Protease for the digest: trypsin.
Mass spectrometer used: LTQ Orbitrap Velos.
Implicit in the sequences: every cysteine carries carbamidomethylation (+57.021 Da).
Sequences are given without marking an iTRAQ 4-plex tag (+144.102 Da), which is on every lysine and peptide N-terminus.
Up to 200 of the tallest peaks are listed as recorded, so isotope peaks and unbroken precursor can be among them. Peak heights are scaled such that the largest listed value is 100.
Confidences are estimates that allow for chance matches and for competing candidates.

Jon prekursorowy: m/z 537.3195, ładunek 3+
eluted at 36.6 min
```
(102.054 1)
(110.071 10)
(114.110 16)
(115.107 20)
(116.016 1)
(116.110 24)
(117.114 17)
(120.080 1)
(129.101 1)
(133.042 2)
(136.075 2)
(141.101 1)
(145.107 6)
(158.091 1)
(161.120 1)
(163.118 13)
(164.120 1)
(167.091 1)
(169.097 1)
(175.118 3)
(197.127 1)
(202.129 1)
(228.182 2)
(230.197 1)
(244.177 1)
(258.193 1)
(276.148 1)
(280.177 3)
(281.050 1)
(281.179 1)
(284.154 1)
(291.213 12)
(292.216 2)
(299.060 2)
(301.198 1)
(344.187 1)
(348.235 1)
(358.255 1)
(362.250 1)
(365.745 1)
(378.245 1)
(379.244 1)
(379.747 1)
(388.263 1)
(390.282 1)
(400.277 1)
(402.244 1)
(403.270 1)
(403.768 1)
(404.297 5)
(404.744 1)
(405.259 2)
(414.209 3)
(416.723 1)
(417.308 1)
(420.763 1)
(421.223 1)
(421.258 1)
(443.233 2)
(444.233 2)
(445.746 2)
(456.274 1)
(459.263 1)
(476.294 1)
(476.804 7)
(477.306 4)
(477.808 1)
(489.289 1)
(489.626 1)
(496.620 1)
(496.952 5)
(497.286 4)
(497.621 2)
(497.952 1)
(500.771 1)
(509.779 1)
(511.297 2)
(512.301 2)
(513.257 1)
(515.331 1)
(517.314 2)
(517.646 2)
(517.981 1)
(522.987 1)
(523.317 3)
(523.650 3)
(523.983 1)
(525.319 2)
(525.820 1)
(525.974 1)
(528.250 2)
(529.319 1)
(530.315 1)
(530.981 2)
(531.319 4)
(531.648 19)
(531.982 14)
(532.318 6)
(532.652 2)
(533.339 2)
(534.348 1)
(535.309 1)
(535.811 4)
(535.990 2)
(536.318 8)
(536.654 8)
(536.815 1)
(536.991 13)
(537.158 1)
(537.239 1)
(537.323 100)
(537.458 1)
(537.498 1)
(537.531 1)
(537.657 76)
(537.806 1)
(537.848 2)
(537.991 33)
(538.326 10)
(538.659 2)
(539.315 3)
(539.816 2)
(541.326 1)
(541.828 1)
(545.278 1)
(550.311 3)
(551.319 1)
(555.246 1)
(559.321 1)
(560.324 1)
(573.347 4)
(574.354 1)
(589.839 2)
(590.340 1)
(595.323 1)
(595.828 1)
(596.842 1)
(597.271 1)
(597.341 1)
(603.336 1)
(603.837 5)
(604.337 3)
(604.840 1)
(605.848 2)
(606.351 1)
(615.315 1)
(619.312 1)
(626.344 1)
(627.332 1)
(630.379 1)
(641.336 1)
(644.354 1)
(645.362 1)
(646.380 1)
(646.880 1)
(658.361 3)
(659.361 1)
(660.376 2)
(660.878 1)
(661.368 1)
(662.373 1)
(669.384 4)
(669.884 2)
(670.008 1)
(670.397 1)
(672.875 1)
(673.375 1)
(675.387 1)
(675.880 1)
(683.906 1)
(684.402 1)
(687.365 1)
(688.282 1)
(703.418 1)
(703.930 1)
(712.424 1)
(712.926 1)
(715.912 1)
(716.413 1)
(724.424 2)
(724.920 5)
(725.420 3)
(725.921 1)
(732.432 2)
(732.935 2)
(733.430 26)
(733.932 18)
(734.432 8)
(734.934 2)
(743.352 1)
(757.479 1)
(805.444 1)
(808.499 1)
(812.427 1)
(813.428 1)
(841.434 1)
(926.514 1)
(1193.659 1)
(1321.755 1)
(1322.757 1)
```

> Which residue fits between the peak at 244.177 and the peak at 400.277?
It works out to 156.100, which fits arginine (R) (residue mass 156.101).

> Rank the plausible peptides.
- VREEFKELK: 0.90

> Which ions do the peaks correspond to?
imm(E)	102.054
tag reporter	114.110
tag reporter	115.107
tag reporter	116.110
tag reporter	117.114
imm(F)	120.080
cleaved tag	145.107
b1	244.177
y1	291.213
y1 isotope	292.216
b2	400.277
y4++	403.270
y4++ isotope	403.768
y2	404.297
y5++	476.804
y5++ isotope	477.306
y5++ 2nd isotope	477.808
y3-H2O	515.331
b3	529.319
b6-H2O++	530.315
prec-H2O+++	531.319
prec-NH3+++	531.648
prec-NH3+++ isotope	531.982
prec-NH3+++ 2nd isotope	532.318
prec-NH3+++ 3rd isotope	532.652
y3	533.339
prec+++	537.323
b6++	539.315
b6++ isotope	539.816
y6++	541.326
y6++ isotope	541.828
b7-NH3++	595.323
b7-NH3++ isotope	595.828
y7-H2O++	596.842
y7-H2O++ isotope	597.341
b7++	603.837
b7++ isotope	604.337
b7++ 2nd isotope	604.840
y7++	605.848
y7++ isotope	606.351
b4-NH3	641.336
b4	658.361
b4 isotope	659.361
b8++	660.376
b8++ isotope	660.878
y8-NH3++	675.387
y7-NH3	1193.659

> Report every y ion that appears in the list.
y1, y2, y3, y4, y5, y6 and y7.

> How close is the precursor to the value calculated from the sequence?
Calculation gives m/z 537.3261, hence an error of -12.3 ppm.

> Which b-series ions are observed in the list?
b1, b2, b3, b4, b6, b7 and b8.